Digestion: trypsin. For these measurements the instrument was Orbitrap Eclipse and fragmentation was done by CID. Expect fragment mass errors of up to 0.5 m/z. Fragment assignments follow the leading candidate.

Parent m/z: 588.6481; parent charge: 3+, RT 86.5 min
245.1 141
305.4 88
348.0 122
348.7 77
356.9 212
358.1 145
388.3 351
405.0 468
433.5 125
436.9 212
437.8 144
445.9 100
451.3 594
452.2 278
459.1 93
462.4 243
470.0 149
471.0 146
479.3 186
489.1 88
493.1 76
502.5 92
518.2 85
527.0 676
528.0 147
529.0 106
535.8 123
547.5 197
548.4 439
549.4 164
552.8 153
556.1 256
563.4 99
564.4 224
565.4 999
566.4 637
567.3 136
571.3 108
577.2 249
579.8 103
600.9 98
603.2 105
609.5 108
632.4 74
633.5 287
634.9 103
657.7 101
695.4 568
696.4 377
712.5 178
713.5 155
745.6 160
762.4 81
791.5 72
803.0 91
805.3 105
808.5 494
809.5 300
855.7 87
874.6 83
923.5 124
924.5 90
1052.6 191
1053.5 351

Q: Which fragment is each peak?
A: y1 +K[TMTpro] 451.3 | y2 +N 565.4 | y3 +F 712.5 | y3²⁺ 356.9 | b2 +[TMTpro]-QM 564.4 | b3 +M 695.4 | b4 +I 808.5 | b4²⁺ 405.0 | b5 +D 923.5 | b5²⁺ 462.4 | b6 +E 1052.6 | b6²⁺ 527.0 | y2-NH3 548.4 | b4-NH3 791.5 | y2-NH3 M+1 549.4 | b4 M+1 809.5 | b5 M+1 924.5

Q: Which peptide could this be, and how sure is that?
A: [TMTpro]-QMMIDEFNK[TMTpro]
Probability correct: 0.99

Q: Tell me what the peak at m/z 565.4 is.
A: That's y2 at m/z 565.4, in other words the last 2 residues (NK), charge 1+.